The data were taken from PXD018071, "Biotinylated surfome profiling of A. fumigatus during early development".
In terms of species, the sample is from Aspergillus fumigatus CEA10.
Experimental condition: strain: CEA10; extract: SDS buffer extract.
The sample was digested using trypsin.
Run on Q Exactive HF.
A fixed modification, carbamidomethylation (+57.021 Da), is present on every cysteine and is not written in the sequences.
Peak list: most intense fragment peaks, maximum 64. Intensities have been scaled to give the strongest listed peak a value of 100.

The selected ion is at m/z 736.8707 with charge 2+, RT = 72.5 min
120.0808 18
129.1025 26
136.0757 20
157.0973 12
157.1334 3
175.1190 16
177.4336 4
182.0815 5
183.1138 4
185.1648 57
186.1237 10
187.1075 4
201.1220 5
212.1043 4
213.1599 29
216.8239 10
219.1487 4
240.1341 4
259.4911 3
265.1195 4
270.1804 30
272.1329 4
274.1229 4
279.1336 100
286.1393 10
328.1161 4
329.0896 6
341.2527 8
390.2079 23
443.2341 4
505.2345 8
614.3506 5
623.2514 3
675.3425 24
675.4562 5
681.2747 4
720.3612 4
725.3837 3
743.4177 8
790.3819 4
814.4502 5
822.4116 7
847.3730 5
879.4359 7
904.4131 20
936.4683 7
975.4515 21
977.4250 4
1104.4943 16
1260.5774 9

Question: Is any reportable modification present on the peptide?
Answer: Modifications to report: none.

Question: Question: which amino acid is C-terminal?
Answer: Arginine [R].

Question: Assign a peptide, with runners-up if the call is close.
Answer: LVGVEAGGDGIDTNR, probability 99%

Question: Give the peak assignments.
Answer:
* 185.1648 = a(2)+
* 270.1804 = b(3)+
* 213.1599 = b(2)+
* 129.1025 = internal VG-CO
* 675.3425 = y(6)+
* 390.2079 = y(3)+
* 975.4515 = y(10)+
* 904.4131 = y(9)+
* 175.1190 = y(1)+
* 1104.4943 = y(11)+
* 157.0973 = internal VG
* 286.1393 = internal GVE
* 1260.5774 = y(13)+
* 505.2345 = y(4)+
* 272.1329 = y(2)-NH3+

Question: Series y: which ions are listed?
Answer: y1, y3, y4, y6, y9, y10, y11 and y13.